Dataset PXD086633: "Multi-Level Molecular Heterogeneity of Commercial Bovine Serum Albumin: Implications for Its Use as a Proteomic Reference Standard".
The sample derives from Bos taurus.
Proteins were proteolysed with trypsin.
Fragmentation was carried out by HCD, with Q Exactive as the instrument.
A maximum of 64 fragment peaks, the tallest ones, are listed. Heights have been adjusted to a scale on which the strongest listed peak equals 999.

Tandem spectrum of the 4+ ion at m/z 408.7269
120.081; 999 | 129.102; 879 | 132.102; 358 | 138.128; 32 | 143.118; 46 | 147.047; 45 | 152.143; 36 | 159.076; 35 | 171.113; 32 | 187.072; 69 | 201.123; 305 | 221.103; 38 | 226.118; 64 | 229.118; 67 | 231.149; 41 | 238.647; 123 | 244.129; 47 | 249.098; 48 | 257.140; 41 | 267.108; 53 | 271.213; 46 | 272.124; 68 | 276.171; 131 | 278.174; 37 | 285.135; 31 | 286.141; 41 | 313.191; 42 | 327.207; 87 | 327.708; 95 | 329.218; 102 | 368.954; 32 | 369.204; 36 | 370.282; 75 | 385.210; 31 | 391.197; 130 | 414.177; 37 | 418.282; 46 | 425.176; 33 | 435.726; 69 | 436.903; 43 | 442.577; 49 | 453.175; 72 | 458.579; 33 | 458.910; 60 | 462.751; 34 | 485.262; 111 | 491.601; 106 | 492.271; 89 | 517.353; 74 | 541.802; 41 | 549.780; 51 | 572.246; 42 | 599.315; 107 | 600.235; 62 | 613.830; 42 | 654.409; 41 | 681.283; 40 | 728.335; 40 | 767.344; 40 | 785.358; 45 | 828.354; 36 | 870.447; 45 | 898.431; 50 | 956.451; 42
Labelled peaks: none made
Top hit: no confident match
Observed mass: 1630.878 Da